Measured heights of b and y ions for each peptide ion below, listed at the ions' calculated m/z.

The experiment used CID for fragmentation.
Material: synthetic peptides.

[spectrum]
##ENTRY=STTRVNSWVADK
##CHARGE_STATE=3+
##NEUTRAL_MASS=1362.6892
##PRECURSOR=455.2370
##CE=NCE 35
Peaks
pic 588.312 / 100 y(10)++; pic 446.236 / 52 b(4); pic 432.245 / 35 y(4); pic 618.325 / 22 y(5); pic 609.299 / 13 b(11)++;
pic 333.177 / 11 y(3); pic 189.087 / 11 b(2); pic 638.836 / 11 y(11)++; pic 466.733 / 9 b(8)++; pic 309.666 / 8 y(5)++;
pic 545.304 / 8 b(5); pic 516.267 / 8 b(9)++; pic 551.786 / 7 b(10)++; pic 373.693 / 5 b(7)++; pic 330.177 / 5 b(6)++;
pic 705.357 / 4 y(6); pic 262.140 / 4 y(2); pic 537.788 / 4 y(9)++; pic 746.379 / 4 b(7); pic 353.182 / 4 y(6)++;
pic 659.347 / 3 b(6); pic 147.113 / 3 y(1); pic 410.203 / 3 y(7)++; pic 216.626 / 2 y(4)++; pic 459.738 / 1 y(8)++;
pic 819.400 / 1 y(7); pic 273.156 / 1 b(5)++; pic 290.135 / 1 b(3); pic 932.458 / 1 b(8); pic 918.468 / 1 y(8);
pic 223.622 / 1 b(4)++; pic 167.092 / 1 y(3)++

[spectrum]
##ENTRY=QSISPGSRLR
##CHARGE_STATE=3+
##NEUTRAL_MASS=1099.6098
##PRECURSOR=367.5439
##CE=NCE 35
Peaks
pic 386.725 / 100 y(7)++; pic 343.209 / 86 y(6)++; pic 443.267 / 44 y(8)++; pic 294.682 / 8 y(5)++; pic 486.783 / 7 y(9)++;
pic 266.172 / 5 y(4)++; pic 175.119 / 2 y(1); pic 463.756 / 2 b(9)++; pic 288.203 / 1 y(2); pic 216.098 / 1 b(2);
pic 513.267 / 1 b(5); pic 329.182 / 1 b(3); pic 416.214 / 1 b(4); pic 222.656 / 1 y(3)++; pic 407.214 / 1 b(8)++;
pic 685.410 / 1 y(6); pic 588.358 / 1 y(5); pic 531.336 / 1 y(4); pic 570.288 / 1 b(6); pic 144.605 / 1 y(2)++;
pic 772.442 / 1 y(7); pic 657.320 / 1 b(7)

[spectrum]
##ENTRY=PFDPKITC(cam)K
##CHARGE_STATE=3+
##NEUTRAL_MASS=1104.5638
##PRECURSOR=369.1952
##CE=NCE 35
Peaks
pic 373.715 / 100 y(6)++; pic 360.155 / 75 b(3); pic 521.275 / 15 y(4); pic 408.191 / 4 y(3); pic 649.370 / 3 y(5);
pic 480.236 / 2 b(8)++; pic 325.189 / 2 y(5)++; pic 307.143 / 1 y(2); pic 504.763 / 1 y(8)++; pic 245.128 / 1 b(2);
pic 431.229 / 1 y(7)++; pic 147.113 / 1 y(1); pic 261.141 / 1 y(4)++; pic 293.155 / 1 b(5)++; pic 585.303 / 1 b(5);
pic 400.221 / 1 b(7)++; pic 204.599 / 1 y(3)++; pic 698.387 / 1 b(6); pic 154.075 / 1 y(2)++; pic 861.450 / 1 y(7);
pic 746.423 / 1 y(6)

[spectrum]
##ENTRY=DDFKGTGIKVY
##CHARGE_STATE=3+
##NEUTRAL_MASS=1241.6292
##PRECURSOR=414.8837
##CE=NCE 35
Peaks
pic 506.795 / 100 y(9)++; pic 231.061 / 32 b(2); pic 579.350 / 11 y(5); pic 522.329 / 11 y(4); pic 564.308 / 8 y(10)++;
pic 290.179 / 7 y(5)++; pic 531.285 / 7 b(10)++; pic 182.081 / 6 y(1); pic 332.650 / 5 b(6)++; pic 433.261 / 5 y(8)++;
pic 409.245 / 4 y(3); pic 664.294 / 3 b(6); pic 281.150 / 2 y(2); pic 340.703 / 2 y(6)++; pic 261.668 / 2 y(4)++;
pic 721.315 / 2 b(7); pic 361.161 / 2 b(7)++; pic 378.130 / 2 b(3); pic 737.419 / 1 y(7); pic 369.213 / 1 y(7)++;
pic 563.246 / 1 b(5); pic 506.225 / 1 b(4); pic 282.127 / 1 b(5)++; pic 481.751 / 1 b(9)++; pic 205.126 / 1 y(3)++;
pic 253.616 / 1 b(4)++; pic 834.399 / 1 b(8); pic 680.398 / 1 y(6); pic 962.494 / 1 b(9); pic 417.703 / 1 b(8)++;
pic 865.514 / 1 y(8)

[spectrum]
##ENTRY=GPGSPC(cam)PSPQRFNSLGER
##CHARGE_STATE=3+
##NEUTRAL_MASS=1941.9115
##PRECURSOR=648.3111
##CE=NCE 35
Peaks
pic 822.899 / 100 y(14)++; pic 694.357 / 19 y(12)++; pic 894.926 / 16 y(16)++; pic 299.135 / 6 b(4); pic 281.153 / 6 y(5)++;
pic 866.415 / 5 y(15)++; pic 774.373 / 2 y(13)++; pic 602.315 / 2 y(10)++; pic 556.218 / 1 b(6); pic 884.907 / 1 b(17)++;
pic 561.261 / 1 b(11)++; pic 561.299 / 1 y(5); pic 212.103 / 1 b(3); pic 634.796 / 1 b(12)++; pic 489.759 / 1 y(8)++;
pic 675.342 / 1 y(6); pic 740.303 / 1 b(8); pic 361.183 / 1 y(3); pic 691.817 / 1 b(13)++; pic 474.267 / 1 y(4);
pic 396.188 / 1 b(5); pic 304.162 / 1 y(2); pic 735.333 / 1 b(14)++; pic 791.875 / 1 b(15)++; pic 338.175 / 1 y(6)++;
pic 820.386 / 1 b(16)++; pic 965.415 / 1 b(10); pic 978.512 / 1 y(8); pic 411.709 / 1 y(7)++; pic 645.831 / 1 y(11)++;
pic 837.356 / 1 b(9); pic 1203.623 / 1 y(10); pic 943.452 / 1 y(17)++; pic 1387.708 / 1 y(12)

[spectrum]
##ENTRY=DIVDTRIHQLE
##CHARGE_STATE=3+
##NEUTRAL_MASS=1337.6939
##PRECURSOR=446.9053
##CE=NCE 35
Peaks
pic 229.118 / 100 b(2); pic 506.265 / 66 y(8)++; pic 596.328 / 25 b(10)++; pic 328.187 / 10 b(3); pic 148.060 / 7 y(1);
pic 448.751 / 6 y(7)++; pic 389.203 / 6 y(3); pic 261.145 / 5 y(2); pic 398.227 / 2 y(6)++; pic 539.786 / 2 b(9)++;
pic 639.346 / 2 y(5); pic 526.262 / 2 y(4); pic 350.685 / 2 b(6)++; pic 475.756 / 2 b(8)++; pic 612.341 / 2 y(10)++;
pic 795.447 / 1 y(6); pic 320.177 / 1 y(5)++; pic 700.362 / 1 b(6); pic 813.446 / 1 b(7); pic 896.495 / 1 y(7);
pic 1011.522 / 1 y(8); pic 950.505 / 1 b(8)

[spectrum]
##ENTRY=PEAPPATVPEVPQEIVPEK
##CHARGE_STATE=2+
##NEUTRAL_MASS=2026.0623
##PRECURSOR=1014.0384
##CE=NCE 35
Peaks
pic 865.472 / 100 y(16)++; pic 1264.678 / 92 y(11); pic 763.398 / 33 b(8); pic 939.515 / 19 y(8); pic 1654.869 / 15 b(16);
pic 1363.747 / 15 y(12); pic 900.991 / 14 y(17)++; pic 373.208 / 11 y(3); pic 1088.562 / 10 b(11); pic 1464.794 / 6 y(13);
pic 664.330 / 6 b(7); pic 1632.884 / 4 y(15); pic 563.282 / 4 b(6); pic 1038.583 / 3 y(9); pic 1555.800 / 3 b(15);
pic 472.277 / 3 y(4); pic 989.494 / 2 b(10); pic 1729.937 / 2 y(16); pic 1442.716 / 1 b(14); pic 585.361 / 1 y(5);
pic 842.462 / 1 y(7); pic 1167.626 / 1 y(10); pic 816.946 / 1 y(15)++; pic 714.403 / 1 y(6); pic 1313.674 / 1 b(13);
pic 632.843 / 1 y(11)++; pic 395.193 / 1 b(4); pic 492.245 / 1 b(5); pic 298.140 / 1 b(3); pic 1880.964 / 1 b(18);
pic 1535.832 / 1 y(14); pic 860.451 / 1 b(9); pic 682.377 / 1 y(12)++; pic 965.512 / 1 y(18)++; pic 768.419 / 1 y(14)++;
pic 1185.615 / 1 b(12); pic 584.316 / 1 y(10)++